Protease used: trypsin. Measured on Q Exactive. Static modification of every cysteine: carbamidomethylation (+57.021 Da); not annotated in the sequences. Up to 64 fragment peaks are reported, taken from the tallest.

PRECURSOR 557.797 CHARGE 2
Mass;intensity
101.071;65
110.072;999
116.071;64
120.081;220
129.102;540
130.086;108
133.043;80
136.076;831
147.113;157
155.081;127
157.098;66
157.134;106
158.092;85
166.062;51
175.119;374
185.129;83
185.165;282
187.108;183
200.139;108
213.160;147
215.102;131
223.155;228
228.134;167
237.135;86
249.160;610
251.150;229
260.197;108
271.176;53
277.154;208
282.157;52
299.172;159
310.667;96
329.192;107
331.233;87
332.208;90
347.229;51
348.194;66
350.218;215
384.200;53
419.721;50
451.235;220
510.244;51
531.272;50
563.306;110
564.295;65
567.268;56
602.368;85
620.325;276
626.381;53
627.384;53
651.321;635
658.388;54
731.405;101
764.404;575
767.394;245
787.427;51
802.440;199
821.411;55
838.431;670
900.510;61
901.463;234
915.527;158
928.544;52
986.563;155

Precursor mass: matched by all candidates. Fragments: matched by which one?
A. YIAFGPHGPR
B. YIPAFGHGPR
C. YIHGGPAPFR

YIAFGPHGPR (A). Matches among the b and y ions: 12 for A, 5 for B and 4 for C.

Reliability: near certain
Fragment assignments: 110.072 imm. H; 120.081 imm. F; 136.076 imm. Y; 155.081 internal GP; 157.134 internal IA-CO; 158.092 y1-NH3; 175.119 y1; 185.129 internal IA; 249.160 a2; 277.154 b2; 282.157 y5 2+; 310.667 y6 2+; 329.192 y3; 348.194 b3; 384.200 y7 2+; 419.721 y8 2+; 563.306 y5; 620.325 y6; 767.394 y7; 821.411 y8-NH3; 838.431 y8